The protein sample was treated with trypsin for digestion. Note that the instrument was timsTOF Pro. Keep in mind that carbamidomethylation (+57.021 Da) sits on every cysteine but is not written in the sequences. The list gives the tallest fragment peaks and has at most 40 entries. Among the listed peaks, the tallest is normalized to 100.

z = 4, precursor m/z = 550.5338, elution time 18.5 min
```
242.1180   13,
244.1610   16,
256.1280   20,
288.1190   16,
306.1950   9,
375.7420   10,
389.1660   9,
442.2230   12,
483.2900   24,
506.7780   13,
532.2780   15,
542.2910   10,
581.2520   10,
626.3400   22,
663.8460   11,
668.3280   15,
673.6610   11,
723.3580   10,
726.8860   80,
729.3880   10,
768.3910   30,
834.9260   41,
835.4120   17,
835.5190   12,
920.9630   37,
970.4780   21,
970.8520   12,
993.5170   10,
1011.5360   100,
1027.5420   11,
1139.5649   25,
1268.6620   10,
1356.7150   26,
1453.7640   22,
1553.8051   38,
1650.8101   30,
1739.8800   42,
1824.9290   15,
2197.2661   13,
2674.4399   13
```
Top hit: TASVTADTPSEKPESSKPAAPK
Match confidence: fairly confident
Formula: C93H155N25O36; Monoisotopic mass: 2198.1067 Da; Matched intensity: 65%; Cleavages seen: 11 of 21; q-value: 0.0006; Measured neutral mass: 2198.106 Da
Marked peaks: {"244.16": "y2", "483.29": "y5", "306.20": "y6 2+", "1011.54": "y10", "1268.66": "y12", "726.89": "y14 2+", "1553.81": "y15", "834.93": "y16 2+", "1739.88": "y17", "920.96": "y18 2+", "970.48": "y19 2+", "993.52": "y10-H2O", "626.34": "y12-NH3 2+", "768.39": "y15-H2O 2+", "1650.81": "y16-H2O", "242.12": "b3-H2O", "442.22": "b5-H2O", "288.12": "int(TAD)", "389.17": "int(TADT)"}